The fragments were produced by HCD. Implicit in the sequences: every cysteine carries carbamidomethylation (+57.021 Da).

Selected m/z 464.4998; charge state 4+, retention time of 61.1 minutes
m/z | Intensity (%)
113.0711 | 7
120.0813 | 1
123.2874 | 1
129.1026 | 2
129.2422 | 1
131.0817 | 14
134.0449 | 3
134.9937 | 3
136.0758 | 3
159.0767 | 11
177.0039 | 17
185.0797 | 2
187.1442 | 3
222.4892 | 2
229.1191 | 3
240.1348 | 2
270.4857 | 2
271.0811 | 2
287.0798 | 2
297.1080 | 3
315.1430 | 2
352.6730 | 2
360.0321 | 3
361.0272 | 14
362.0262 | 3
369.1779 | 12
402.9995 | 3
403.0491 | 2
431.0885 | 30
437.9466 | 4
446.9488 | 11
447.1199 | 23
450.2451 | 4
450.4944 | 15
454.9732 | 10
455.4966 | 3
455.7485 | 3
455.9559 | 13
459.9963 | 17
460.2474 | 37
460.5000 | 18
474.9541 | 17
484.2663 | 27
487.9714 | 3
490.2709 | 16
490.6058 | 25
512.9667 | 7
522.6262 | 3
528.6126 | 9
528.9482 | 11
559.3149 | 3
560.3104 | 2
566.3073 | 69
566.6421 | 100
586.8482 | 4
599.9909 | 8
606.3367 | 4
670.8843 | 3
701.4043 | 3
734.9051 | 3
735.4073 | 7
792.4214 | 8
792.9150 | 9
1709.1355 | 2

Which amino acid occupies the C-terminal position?
Aspartate, D.

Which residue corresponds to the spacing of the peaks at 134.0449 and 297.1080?
Here the gap is 163.0631, a match for tyrosine (Y) with its residue mass of 163.0633.

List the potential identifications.
GTLDEKLRWAFKLYD, almost certain

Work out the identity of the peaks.
134.0449 -> y1; 297.1080 -> y2; 606.3367 -> y9^2; 734.9051 -> y11^2; 490.2709 -> y11^3; 792.4214 -> y12^2; 528.6126 -> y12^3; 566.3073 -> y13^3; 599.9909 -> y14^3; 450.2451 -> y14^4; 159.0767 -> b2; 369.1779 -> b4-H2O; 131.0817 -> a2; 459.9963 -> precursor-H2O^4; 460.2474 -> precursor-NH3^4; 120.0813 -> Imm-F; 136.0758 -> Imm-Y; 460.5000 -> precursor-NH3^4 M+1; 490.6058 -> y11^3 M+1; 528.9482 -> y12^3 M+1; 566.6421 -> y13^3 M+1